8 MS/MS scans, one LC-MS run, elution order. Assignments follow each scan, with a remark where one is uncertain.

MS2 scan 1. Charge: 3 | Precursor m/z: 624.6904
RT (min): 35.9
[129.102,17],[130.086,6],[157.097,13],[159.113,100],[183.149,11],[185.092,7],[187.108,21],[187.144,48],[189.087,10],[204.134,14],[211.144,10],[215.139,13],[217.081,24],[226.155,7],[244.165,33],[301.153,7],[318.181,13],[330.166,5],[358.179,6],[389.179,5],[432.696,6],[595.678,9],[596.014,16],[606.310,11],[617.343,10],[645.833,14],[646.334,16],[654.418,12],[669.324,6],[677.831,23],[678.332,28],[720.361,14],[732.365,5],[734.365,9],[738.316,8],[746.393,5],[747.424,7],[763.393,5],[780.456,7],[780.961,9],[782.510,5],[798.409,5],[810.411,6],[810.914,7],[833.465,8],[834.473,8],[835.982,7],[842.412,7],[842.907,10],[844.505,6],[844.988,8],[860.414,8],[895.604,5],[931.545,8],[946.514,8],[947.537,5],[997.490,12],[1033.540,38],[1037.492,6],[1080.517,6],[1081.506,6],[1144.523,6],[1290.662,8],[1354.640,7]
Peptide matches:
1. SPQDEGLHLLKPLSIPK [fairly high, 90%]
Modifications: none | Intensity explained: 21% | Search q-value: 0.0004 | Stretches of unproven order: D4-H8, P12-I15, P16-K17
Fragment assignments:
[129.102,17] <y1-H2O>,[130.086,6] <y1-NH3>,[157.097,13] <a2>,[159.113,100] <none>,[183.149,11] <none>,[185.092,7] <b2>,[187.108,21] <none>,[187.144,48] <none>,[189.087,10] <none>,[204.134,14] <none>,[211.144,10] <none>,[215.139,13] <none>,[217.081,24] <none>,[226.155,7] <y2-H2O>,[244.165,33] <y2>,[301.153,7] <none>,[318.181,13] <none>,[330.166,5] <none>,[358.179,6] <none>,[389.179,5] <none>,[432.696,6] <b8++>,[595.678,9] <y16+++>,[596.014,16] <y16+++ isotope>,[606.310,11] <none>,[617.343,10] <none>,[645.833,14] <none>,[646.334,16] <none>,[654.418,12] <y6>,[669.324,6] <none>,[677.831,23] <none>,[678.332,28] <none>,[720.361,14] <none>,[732.365,5] <none>,[734.365,9] <none>,[738.316,8] <none>,[746.393,5] <none>,[747.424,7] <none>,[763.393,5] <none>,[780.456,7] <y14++>,[780.961,9] <y14++ isotope>,[782.510,5] <y7>,[798.409,5] <none>,[810.411,6] <none>,[810.914,7] <none>,[833.465,8] <none>,[834.473,8] <none>,[835.982,7] <y15-NH3++>,[842.412,7] <none>,[842.907,10] <none>,[844.505,6] <y15++>,[844.988,8] <none>,[860.414,8] <none>,[895.604,5] <y8>,[931.545,8] <none>,[946.514,8] <none>,[947.537,5] <none>,[997.490,12] <none>,[1033.540,38] <none>,[1037.492,6] <none>,[1080.517,6] <none>,[1081.506,6] <none>,[1144.523,6] <none>,[1290.662,8] <none>,[1354.640,7] <none>
Another precursor seems to contribute: SVSELPIM(+15.99)HQDWLNGK [z=3] - b2 (187.11), y2 (204.13), y5 (617.34), y6 (732.37), y8 (997.49), y9 (1144.52)

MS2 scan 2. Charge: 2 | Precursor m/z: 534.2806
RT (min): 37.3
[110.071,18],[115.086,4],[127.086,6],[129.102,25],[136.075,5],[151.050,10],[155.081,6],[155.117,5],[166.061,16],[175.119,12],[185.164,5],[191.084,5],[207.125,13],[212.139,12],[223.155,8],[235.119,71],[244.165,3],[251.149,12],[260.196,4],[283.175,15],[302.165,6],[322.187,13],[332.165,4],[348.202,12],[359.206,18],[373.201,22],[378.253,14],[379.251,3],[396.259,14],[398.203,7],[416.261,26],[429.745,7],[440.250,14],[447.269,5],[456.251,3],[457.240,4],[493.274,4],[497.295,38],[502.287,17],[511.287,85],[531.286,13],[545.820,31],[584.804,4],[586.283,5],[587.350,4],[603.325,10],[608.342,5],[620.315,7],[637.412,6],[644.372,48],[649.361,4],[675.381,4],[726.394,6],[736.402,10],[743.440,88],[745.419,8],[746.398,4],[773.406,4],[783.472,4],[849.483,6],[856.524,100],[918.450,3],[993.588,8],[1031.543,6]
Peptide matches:
1. M(+15.99)ALSIVDFR [fairly high, 90%]
Modifications: oxidation on M1 | Intensity explained: 6% | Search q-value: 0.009 | Stretches of unproven order: M1-A2, I5-D7
Fragment assignments:
[110.071,18] <none>,[115.086,4] <none>,[127.086,6] <none>,[129.102,25] <none>,[136.075,5] <none>,[151.050,10] <none>,[155.081,6] <b2-CH4SO>,[155.117,5] <none>,[166.061,16] <none>,[175.119,12] <y1>,[185.164,5] <none>,[191.084,5] <a2>,[207.125,13] <none>,[212.139,12] <none>,[223.155,8] <none>,[235.119,71] <none>,[244.165,3] <none>,[251.149,12] <none>,[260.196,4] <none>,[283.175,15] <none>,[302.165,6] <none>,[322.187,13] <y2>,[332.165,4] <b3>,[348.202,12] <none>,[359.206,18] <none>,[373.201,22] <none>,[378.253,14] <none>,[379.251,3] <none>,[396.259,14] <none>,[398.203,7] <none>,[416.261,26] <none>,[429.745,7] <none>,[440.250,14] <none>,[447.269,5] <none>,[456.251,3] <none>,[457.240,4] <none>,[493.274,4] <none>,[497.295,38] <none>,[502.287,17] <none>,[511.287,85] <none>,[531.286,13] <none>,[545.820,31] <none>,[584.804,4] <none>,[586.283,5] <none>,[587.350,4] <none>,[603.325,10] <none>,[608.342,5] <none>,[620.315,7] <none>,[637.412,6] <none>,[644.372,48] <none>,[649.361,4] <y5>,[675.381,4] <none>,[726.394,6] <none>,[736.402,10] <y6>,[743.440,88] <none>,[745.419,8] <none>,[746.398,4] <none>,[773.406,4] <none>,[783.472,4] <none>,[849.483,6] <y7>,[856.524,100] <none>,[918.450,3] <none>,[993.588,8] <none>,[1031.543,6] <none>

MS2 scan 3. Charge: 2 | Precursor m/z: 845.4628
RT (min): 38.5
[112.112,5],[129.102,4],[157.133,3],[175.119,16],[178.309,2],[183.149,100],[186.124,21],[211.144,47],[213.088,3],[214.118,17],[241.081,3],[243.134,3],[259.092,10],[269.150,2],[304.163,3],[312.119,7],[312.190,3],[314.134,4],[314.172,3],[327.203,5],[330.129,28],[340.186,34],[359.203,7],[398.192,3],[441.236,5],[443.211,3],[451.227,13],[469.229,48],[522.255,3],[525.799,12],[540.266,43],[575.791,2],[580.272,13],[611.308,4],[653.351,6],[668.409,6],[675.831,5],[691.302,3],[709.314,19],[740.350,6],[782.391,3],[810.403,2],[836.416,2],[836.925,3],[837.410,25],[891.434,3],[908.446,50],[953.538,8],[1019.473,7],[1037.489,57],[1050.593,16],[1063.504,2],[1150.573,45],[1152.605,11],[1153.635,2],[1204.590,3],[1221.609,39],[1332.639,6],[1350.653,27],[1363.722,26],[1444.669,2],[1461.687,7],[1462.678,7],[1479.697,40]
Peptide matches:
1. NVIPDTPPSTPLVPSR [fairly high, 90%]
Modifications: none | Intensity explained: 15% | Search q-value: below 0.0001 | Stretches of unproven order: N1-V2, P4-T6, P8-T10, P11-V13, P14-S15
Fragment assignments:
[112.112,5] <none>,[129.102,4] <none>,[157.133,3] <none>,[175.119,16] <y1>,[178.309,2] <none>,[183.149,100] <none>,[186.124,21] <a2>,[211.144,47] <none>,[213.088,3] <none>,[214.118,17] <b2>,[241.081,3] <none>,[243.134,3] <none>,[259.092,10] <none>,[269.150,2] <none>,[304.163,3] <none>,[312.119,7] <none>,[312.190,3] <none>,[314.134,4] <none>,[314.172,3] <none>,[327.203,5] <b3>,[330.129,28] <none>,[340.186,34] <none>,[359.203,7] <y3>,[398.192,3] <none>,[441.236,5] <none>,[443.211,3] <none>,[451.227,13] <none>,[469.229,48] <none>,[522.255,3] <b5-NH3>,[525.799,12] <y10++>,[540.266,43] <none>,[575.791,2] <none>,[580.272,13] <none>,[611.308,4] <none>,[653.351,6] <none>,[668.409,6] <y6>,[675.831,5] <none>,[691.302,3] <none>,[709.314,19] <none>,[740.350,6] <none>,[782.391,3] <none>,[810.403,2] <none>,[836.416,2] <none>,[836.925,3] <none>,[837.410,25] <none>,[891.434,3] <none>,[908.446,50] <none>,[953.538,8] <y9>,[1019.473,7] <none>,[1037.489,57] <none>,[1050.593,16] <y10>,[1063.504,2] <none>,[1150.573,45] <none>,[1152.605,11] <none>,[1153.635,2] <none>,[1204.590,3] <none>,[1221.609,39] <none>,[1332.639,6] <none>,[1350.653,27] <none>,[1363.722,26] <y13>,[1444.669,2] <none>,[1461.687,7] <none>,[1462.678,7] <none>,[1479.697,40] <none>

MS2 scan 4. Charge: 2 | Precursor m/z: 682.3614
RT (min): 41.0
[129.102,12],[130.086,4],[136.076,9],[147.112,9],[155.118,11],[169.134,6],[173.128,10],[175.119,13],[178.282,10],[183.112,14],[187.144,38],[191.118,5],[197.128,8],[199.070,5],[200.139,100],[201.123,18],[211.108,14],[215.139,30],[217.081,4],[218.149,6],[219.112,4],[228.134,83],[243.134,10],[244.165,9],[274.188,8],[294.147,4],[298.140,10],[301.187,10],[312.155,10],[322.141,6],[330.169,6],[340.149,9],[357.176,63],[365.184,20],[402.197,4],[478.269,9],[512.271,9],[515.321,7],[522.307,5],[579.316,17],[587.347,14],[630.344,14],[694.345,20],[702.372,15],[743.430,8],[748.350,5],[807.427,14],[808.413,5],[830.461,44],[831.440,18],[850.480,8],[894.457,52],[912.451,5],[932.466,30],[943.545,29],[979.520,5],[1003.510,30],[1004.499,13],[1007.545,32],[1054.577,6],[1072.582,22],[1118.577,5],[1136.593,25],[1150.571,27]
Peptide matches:
1. NLEISIDTLM(+15.99)AK [high, 99%]
Modifications: oxidation on M10 | Intensity explained: 69% | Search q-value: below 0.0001 | Stretches of unproven order: N1-L2
Fragment assignments:
[129.102,12] <y1-H2O>,[130.086,4] <y1-NH3>,[136.076,9] <none>,[147.112,9] <y1>,[155.118,11] <none>,[169.134,6] <none>,[173.128,10] <none>,[175.119,13] <none>,[178.282,10] <none>,[183.112,14] <none>,[187.144,38] <internal TL-CO>,[191.118,5] <none>,[197.128,8] <internal TL-H2O>,[199.070,5] <internal DT-H2O>,[200.139,100] <a2>,[201.123,18] <y2-NH3>,[211.108,14] <b2-NH3>,[215.139,30] <internal TL>,[217.081,4] <internal DT>,[218.149,6] <y2>,[219.112,4] <none>,[228.134,83] <b2>,[243.134,10] <internal LE>,[244.165,9] <none>,[274.188,8] <none>,[294.147,4] <none>,[298.140,10] <none>,[301.187,10] <y3-CH4SO>,[312.155,10] <none>,[322.141,6] <none>,[330.169,6] <none>,[340.149,9] <b3-NH3>,[357.176,63] <b3>,[365.184,20] <y3>,[402.197,4] <none>,[478.269,9] <y4>,[512.271,9] <none>,[515.321,7] <y5-CH4SO>,[522.307,5] <none>,[579.316,17] <y5>,[587.347,14] <none>,[630.344,14] <y6-CH4SO>,[694.345,20] <y6>,[702.372,15] <none>,[743.430,8] <y7-CH4SO>,[748.350,5] <none>,[807.427,14] <y7>,[808.413,5] <none>,[830.461,44] <y8-CH4SO>,[831.440,18] <none>,[850.480,8] <none>,[894.457,52] <y8>,[912.451,5] <none>,[932.466,30] <none>,[943.545,29] <y9-CH4SO>,[979.520,5] <none>,[1003.510,30] <none>,[1004.499,13] <none>,[1007.545,32] <y9>,[1054.577,6] <none>,[1072.582,22] <y10-CH4SO>,[1118.577,5] <y10-H2O>,[1136.593,25] <y10>,[1150.571,27] <none>

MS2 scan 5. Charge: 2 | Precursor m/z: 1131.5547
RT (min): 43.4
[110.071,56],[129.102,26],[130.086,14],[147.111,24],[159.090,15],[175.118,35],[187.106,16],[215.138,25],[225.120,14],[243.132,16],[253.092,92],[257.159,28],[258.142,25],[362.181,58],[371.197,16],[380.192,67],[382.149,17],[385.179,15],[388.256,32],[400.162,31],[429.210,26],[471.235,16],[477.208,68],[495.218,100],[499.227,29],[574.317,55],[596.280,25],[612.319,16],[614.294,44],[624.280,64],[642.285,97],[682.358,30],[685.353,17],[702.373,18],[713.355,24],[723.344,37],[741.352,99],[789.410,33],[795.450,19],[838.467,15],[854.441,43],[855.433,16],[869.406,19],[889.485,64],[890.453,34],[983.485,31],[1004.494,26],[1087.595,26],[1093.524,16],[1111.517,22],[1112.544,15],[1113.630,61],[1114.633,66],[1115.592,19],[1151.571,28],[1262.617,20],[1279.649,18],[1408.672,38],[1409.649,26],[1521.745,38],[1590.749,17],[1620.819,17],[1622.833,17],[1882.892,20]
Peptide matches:
1. EIHDFVLEQFNTSQGELQK [high, 99%]
Modifications: none | Intensity explained: 71% | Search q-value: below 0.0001 | Stretches of unproven order: E1-I2, G15-E16, L17-Q18
Fragment assignments:
[110.071,56] <immonium H>,[129.102,26] <y1-H2O>,[130.086,14] <y1-NH3>,[147.111,24] <y1>,[159.090,15] <none>,[175.118,35] <none>,[187.106,16] <none>,[215.138,25] <a2>,[225.120,14] <b2-H2O>,[243.132,16] <b2>,[253.092,92] <internal HD>,[257.159,28] <y2-H2O>,[258.142,25] <y2-NH3>,[362.181,58] <b3-H2O>,[371.197,16] <none>,[380.192,67] <b3>,[382.149,17] <none>,[385.179,15] <none>,[388.256,32] <y3>,[400.162,31] <internal HDF>,[429.210,26] <none>,[471.235,16] <none>,[477.208,68] <b4-H2O>,[495.218,100] <b4>,[499.227,29] <internal HDFV>,[574.317,55] <y5>,[596.280,25] <none>,[612.319,16] <none>,[614.294,44] <a5>,[624.280,64] <b5-H2O>,[642.285,97] <b5>,[682.358,30] <none>,[685.353,17] <y6-NH3>,[702.373,18] <y6>,[713.355,24] <a6>,[723.344,37] <b6-H2O>,[741.352,99] <b6>,[789.410,33] <y7>,[795.450,19] <none>,[838.467,15] <none>,[854.441,43] <b7>,[855.433,16] <none>,[869.406,19] <none>,[889.485,64] <none>,[890.453,34] <y8>,[983.485,31] <b8>,[1004.494,26] <y9>,[1087.595,26] <none>,[1093.524,16] <b9-H2O>,[1111.517,22] <none>,[1112.544,15] <none>,[1113.630,61] <none>,[1114.633,66] <none>,[1115.592,19] <none>,[1151.571,28] <y10>,[1262.617,20] <y11-NH3>,[1279.649,18] <y11>,[1408.672,38] <y12>,[1409.649,26] <none>,[1521.745,38] <y13>,[1590.749,17] <none>,[1620.819,17] <y14>,[1622.833,17] <none>,[1882.892,20] <y16>

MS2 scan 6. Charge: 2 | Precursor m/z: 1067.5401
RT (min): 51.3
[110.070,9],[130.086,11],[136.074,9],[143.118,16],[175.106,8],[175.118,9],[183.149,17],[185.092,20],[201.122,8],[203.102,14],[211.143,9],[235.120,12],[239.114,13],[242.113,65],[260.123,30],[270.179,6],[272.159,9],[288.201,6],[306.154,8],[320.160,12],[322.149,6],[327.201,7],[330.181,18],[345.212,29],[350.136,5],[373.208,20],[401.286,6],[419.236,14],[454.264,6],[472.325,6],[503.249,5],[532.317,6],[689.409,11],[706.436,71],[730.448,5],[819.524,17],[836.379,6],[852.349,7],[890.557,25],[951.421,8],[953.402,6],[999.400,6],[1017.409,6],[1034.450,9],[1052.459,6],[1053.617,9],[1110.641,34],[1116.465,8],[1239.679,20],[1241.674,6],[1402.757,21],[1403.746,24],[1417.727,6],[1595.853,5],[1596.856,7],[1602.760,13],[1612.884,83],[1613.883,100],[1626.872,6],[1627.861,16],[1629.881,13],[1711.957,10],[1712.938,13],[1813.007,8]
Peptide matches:
1. VTFALPDDAETEDTGVLNVK [low, 60%]
2. something else [low, 40%]
Fragment assignments:
[110.070,9] <none>,[130.086,11] <y1-NH3>,[136.074,9] <none>,[143.118,16] <none>,[175.106,8] <none>,[175.118,9] <none>,[183.149,17] <none>,[185.092,20] <none>,[201.122,8] <b2>,[203.102,14] <none>,[211.143,9] <none>,[235.120,12] <none>,[239.114,13] <none>,[242.113,65] <none>,[260.123,30] <none>,[270.179,6] <none>,[272.159,9] <none>,[288.201,6] <none>,[306.154,8] <none>,[320.160,12] <none>,[322.149,6] <none>,[327.201,7] <none>,[330.181,18] <b3-H2O>,[345.212,29] <none>,[350.136,5] <none>,[373.208,20] <none>,[401.286,6] <none>,[419.236,14] <b4>,[454.264,6] <none>,[472.325,6] <none>,[503.249,5] <none>,[532.317,6] <b5>,[689.409,11] <none>,[706.436,71] <none>,[730.448,5] <y7>,[819.524,17] <none>,[836.379,6] <none>,[852.349,7] <none>,[890.557,25] <none>,[951.421,8] <none>,[953.402,6] <none>,[999.400,6] <none>,[1017.409,6] <none>,[1034.450,9] <none>,[1052.459,6] <none>,[1053.617,9] <none>,[1110.641,34] <none>,[1116.465,8] <none>,[1239.679,20] <none>,[1241.674,6] <none>,[1402.757,21] <none>,[1403.746,24] <none>,[1417.727,6] <none>,[1595.853,5] <none>,[1596.856,7] <none>,[1602.760,13] <y15>,[1612.884,83] <none>,[1613.883,100] <none>,[1626.872,6] <none>,[1627.861,16] <none>,[1629.881,13] <none>,[1711.957,10] <none>,[1712.938,13] <none>,[1813.007,8] <none>

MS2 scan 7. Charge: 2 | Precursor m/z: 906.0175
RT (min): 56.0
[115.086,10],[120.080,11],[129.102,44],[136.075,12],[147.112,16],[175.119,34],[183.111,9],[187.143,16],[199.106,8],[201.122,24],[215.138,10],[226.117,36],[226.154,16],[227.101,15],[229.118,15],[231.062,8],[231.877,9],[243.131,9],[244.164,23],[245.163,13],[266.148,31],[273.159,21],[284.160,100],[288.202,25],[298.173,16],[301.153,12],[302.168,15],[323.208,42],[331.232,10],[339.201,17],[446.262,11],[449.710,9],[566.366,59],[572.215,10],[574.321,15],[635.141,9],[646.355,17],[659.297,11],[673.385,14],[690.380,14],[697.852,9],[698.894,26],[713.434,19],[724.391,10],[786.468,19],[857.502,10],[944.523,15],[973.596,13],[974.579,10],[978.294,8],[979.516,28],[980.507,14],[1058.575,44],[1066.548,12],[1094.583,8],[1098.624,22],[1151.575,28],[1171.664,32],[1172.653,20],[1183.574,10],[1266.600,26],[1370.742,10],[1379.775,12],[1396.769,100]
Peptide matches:
1. ISTLPQLNSALVQDLAK [high, 99%]
Modifications: none | Intensity explained: 41% | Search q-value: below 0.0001 | Stretches of unproven order: I1-S2, P5-Q6, L15-A16
Fragment assignments:
[115.086,10] <none>,[120.080,11] <none>,[129.102,44] <y1-H2O>,[136.075,12] <none>,[147.112,16] <y1>,[175.119,34] <none>,[183.111,9] <b2-H2O>,[187.143,16] <none>,[199.106,8] <none>,[201.122,24] <b2>,[215.138,10] <none>,[226.117,36] <none>,[226.154,16] <none>,[227.101,15] <none>,[229.118,15] <none>,[231.062,8] <none>,[231.877,9] <none>,[243.131,9] <none>,[244.164,23] <none>,[245.163,13] <none>,[266.148,31] <none>,[273.159,21] <none>,[284.160,100] <b3-H2O>,[288.202,25] <none>,[298.173,16] <none>,[301.153,12] <none>,[302.168,15] <b3>,[323.208,42] <none>,[331.232,10] <y3>,[339.201,17] <internal LPQ>,[446.262,11] <y4>,[449.710,9] <none>,[566.366,59] <none>,[572.215,10] <none>,[574.321,15] <y5>,[635.141,9] <none>,[646.355,17] <none>,[659.297,11] <none>,[673.385,14] <y6>,[690.380,14] <y13-NH3++>,[697.852,9] <none>,[698.894,26] <y13++>,[713.434,19] <none>,[724.391,10] <none>,[786.468,19] <y7>,[857.502,10] <y8>,[944.523,15] <y9>,[973.596,13] <none>,[974.579,10] <none>,[978.294,8] <none>,[979.516,28] <none>,[980.507,14] <none>,[1058.575,44] <y10>,[1066.548,12] <none>,[1094.583,8] <none>,[1098.624,22] <none>,[1151.575,28] <none>,[1171.664,32] <y11>,[1172.653,20] <none>,[1183.574,10] <none>,[1266.600,26] <none>,[1370.742,10] <none>,[1379.775,12] <none>,[1396.769,100] <y13>

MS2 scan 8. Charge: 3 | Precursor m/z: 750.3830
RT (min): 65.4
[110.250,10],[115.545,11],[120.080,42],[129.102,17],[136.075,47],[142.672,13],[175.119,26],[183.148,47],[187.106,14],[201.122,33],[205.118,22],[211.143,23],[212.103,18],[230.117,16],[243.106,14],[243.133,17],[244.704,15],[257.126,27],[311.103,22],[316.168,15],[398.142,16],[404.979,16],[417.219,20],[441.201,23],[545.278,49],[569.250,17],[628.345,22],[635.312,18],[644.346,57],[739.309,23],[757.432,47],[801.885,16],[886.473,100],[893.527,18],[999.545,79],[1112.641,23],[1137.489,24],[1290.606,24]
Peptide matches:
1. YM(+15.99)SVNQAAQQLLEIVQNQR [high, 99%]
Modifications: oxidation on M2 | Intensity explained: 58% | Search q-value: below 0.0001 | Stretches of unproven order: Y1-M2, V4-Q6, A7-Q10, N17-Q18
Fragment assignments:
[110.250,10] <none>,[115.545,11] <none>,[120.080,42] <none>,[129.102,17] <none>,[136.075,47] <immonium Y>,[142.672,13] <none>,[175.119,26] <y1>,[183.148,47] <none>,[187.106,14] <internal SV>,[201.122,33] <none>,[205.118,22] <none>,[211.143,23] <none>,[212.103,18] <none>,[230.117,16] <none>,[243.106,14] <internal NQ>,[243.133,17] <internal LE>,[244.704,15] <none>,[257.126,27] <internal QQ>,[311.103,22] <b2>,[316.168,15] <none>,[398.142,16] <b3>,[404.979,16] <none>,[417.219,20] <y3>,[441.201,23] <none>,[545.278,49] <y4>,[569.250,17] <none>,[628.345,22] <none>,[635.312,18] <none>,[644.346,57] <y5>,[739.309,23] <b6>,[757.432,47] <y6>,[801.885,16] <none>,[886.473,100] <y7>,[893.527,18] <none>,[999.545,79] <y8>,[1112.641,23] <y9>,[1137.489,24] <b10>,[1290.606,24] <none>

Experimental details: Proteins were proteolysed with trypsin. MS2 spectra: HCD, acquired on Orbitrap Fusion Lumos.